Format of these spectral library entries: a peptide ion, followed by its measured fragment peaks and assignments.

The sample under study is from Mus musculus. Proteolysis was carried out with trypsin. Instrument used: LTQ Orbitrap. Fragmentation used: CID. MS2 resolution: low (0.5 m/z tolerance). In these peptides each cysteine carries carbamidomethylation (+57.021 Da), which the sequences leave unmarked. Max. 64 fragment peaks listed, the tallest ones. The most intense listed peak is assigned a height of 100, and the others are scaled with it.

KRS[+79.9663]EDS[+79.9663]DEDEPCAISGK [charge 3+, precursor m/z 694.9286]
291.3	13	y3 or b4++
366.9	16	y7++
404.3	4	y4
441.3	4	?
475.2	4	y5
505.4	6	b8-H3PO4++
545.4	4	?
554.0	15	b8++
562.4	4	?
563.3	7	?
578.3	4	?
597.4	9	?
605.5	6	?
611.8	24	b9++
618.5	5	?
627.3	16	b10-H3PO4++ or b15+++
628.0	6	?
629.5	11	?
630.3	9	?
641.0	4	?
641.9	6	?
646.1	14	?
647.2	7	?
651.3	4	?
656.3	11	?
657.0	10	?
662.4	100	p-H3PO4+++
663.0	41	?
666.4	4	?
667.2	19	b10-H2O++
670.9	42	?
676.2	41	b10++
676.9	32	?
677.8	5	?
678.6	4	?
680.0	4	?
682.0	6	?
683.1	4	?
732.3	37	y7
733.4	18	y7 isotope
734.3	5	?
764.6	4	?
779.5	4	?
805.4	4	?
818.2	5	?
827.2	4	?
834.4	4	?
840.0	5	?
843.4	4	?
847.8	8	b14-H3PO4++
848.7	4	?
851.2	19	y15-H3PO4++
852.3	6	?
861.3	6	y8
862.3	5	?
888.3	7	?
896.9	29	b14++
897.9	10	?
931.5	6	?
940.8	4	?
976.5	9	y9
978.6	4	?
1049.2	4	?
1351.3	8	b10
ID confidence: 99%

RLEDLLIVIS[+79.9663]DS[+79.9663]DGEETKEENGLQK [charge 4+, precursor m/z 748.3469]
427.5	12	b7++
476.8	24	b8++
514.3	2	b4
519.4	3	?
533.0	4	?
533.7	10	b9++
627.4	5	b5
642.7	2	?
648.0	13	?
664.5	3	?
674.4	5	?
680.5	49	y17+++
681.5	5	?
699.5	4	?
701.2	2	?
712.4	3	?
713.4	31	y18+++
714.2	3	?
718.9	6	?
719.8	6	?
724.1	100	p-H3PO4++++
727.3	5	?
728.7	4	?
730.4	3	?
731.4	2	?
734.0	7	?
736.2	3	?
739.0	5	?
740.3	17	b6
741.4	5	b6 isotope
797.5	3	?
822.6	17	y14++
823.4	3	?
828.7	3	?
853.4	34	b7
854.5	11	b7 isotope
855.4	3	?
865.8	5	?
880.0	9	y15++
905.8	15	?
908.8	5	?
914.2	3	?
915.1	7	?
916.4	5	?
922.4	5	?
952.4	28	b8
953.3	9	b8 isotope
954.5	8	?
955.3	3	?
958.9	2	?
963.5	61	y16++
964.4	17	?
971.1	23	y17-H3PO4++
972.0	5	?
974.6	3	b17-H3PO4++
991.9	2	?
1011.7	3	?
1020.1	51	y17++
1020.9	13	?
1021.6	2	?
1060.7	3	?
1069.6	34	y18++
1070.5	7	?
1126.1	5	y19++
ID confidence: 85%
Competing matches: RLEDLLIVIS[+79.9663]DSDGEET[+79.9663]KEENGLQK (prob. 5%)

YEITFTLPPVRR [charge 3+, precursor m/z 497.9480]
202.1	3	?
233.1	1	?
247.1	1	?
255.3	1	?
265.1	7	a2
269.3	1	?
285.2	3	?
287.0	1	?
293.1	18	b2
312.8	7	y5++
352.4	1	?
369.4	2	?
370.2	4	?
379.7	1	?
398.9	1	?
400.9	3	?
406.2	4	b3
419.4	6	?
420.2	3	?
442.4	1	?
448.8	1	?
463.4	1	?
464.9	5	?
479.3	2	?
480.3	6	?
481.2	2	?
483.6	2	?
484.2	1	?
486.0	5	?
489.1	3	?
493.4	1	?
521.8	2	?
523.5	1	?
526.4	1	?
527.4	1	?
531.3	1	?
541.6	1	?
543.8	41	y9++
544.5	7	?
559.0	5	?
568.3	1	?
578.4	2	?
591.7	7	?
595.0	3	?
595.6	5	?
596.3	5	?
600.5	100	y10++
615.8	14	?
624.1	6	?
636.5	1	?
640.8	4	?
643.7	1	?
648.9	2	?
652.1	3	?
655.8	4	?
661.4	3	?
665.0	7	y11++
665.6	2	?
672.8	1	?
680.2	8	?
696.7	1	?
707.9	2	?
815.3	1	?
1085.5	1	?
ID confidence: 99%